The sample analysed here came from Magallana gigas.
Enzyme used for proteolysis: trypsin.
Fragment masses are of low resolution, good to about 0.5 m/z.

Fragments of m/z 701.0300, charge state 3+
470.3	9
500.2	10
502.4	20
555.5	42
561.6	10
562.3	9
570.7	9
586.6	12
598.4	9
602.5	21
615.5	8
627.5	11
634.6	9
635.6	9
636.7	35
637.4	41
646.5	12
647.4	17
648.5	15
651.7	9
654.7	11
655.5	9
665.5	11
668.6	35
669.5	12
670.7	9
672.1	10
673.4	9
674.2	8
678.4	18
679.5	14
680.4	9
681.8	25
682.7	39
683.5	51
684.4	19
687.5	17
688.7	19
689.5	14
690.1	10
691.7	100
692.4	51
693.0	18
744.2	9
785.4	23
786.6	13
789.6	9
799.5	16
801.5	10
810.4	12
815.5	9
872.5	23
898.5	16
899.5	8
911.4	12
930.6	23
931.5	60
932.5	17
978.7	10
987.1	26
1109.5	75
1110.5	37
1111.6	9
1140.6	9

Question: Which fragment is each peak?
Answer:
| m/z | ion |
|---|---|
| 502.4 | y(4) |
| 602.5 | y(10)^2+ |
| 687.5 | y(12)^2+ +AV |
| 801.5 | y(14)^2+ +DL |
| 930.6 | y(16)^2+ +EE |
| 987.1 | y(17)^2+ +L |
| 500.2 | b(4) |
| 799.5 | b(7) +DLA |
| 898.5 | b(8) +V |
| 744.2 | y(13)^2+ or y(6) |
| 899.5 | b(8) iso1 |

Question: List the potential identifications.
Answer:
- KLEEDLAVQDDTNQKLNK - 99%

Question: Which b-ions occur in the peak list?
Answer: b4, b7 and b8.

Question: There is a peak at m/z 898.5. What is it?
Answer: m/z 898.5: b(8), the first 8 residues (KLEEDLAV), charge 1+.

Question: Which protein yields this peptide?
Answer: Myosin heavy chain, non-muscle (CGI_10008717, K1QXX7), residues 746 to 763.

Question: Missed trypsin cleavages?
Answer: Cleavage did not occur after K1 and K15; the total is 2.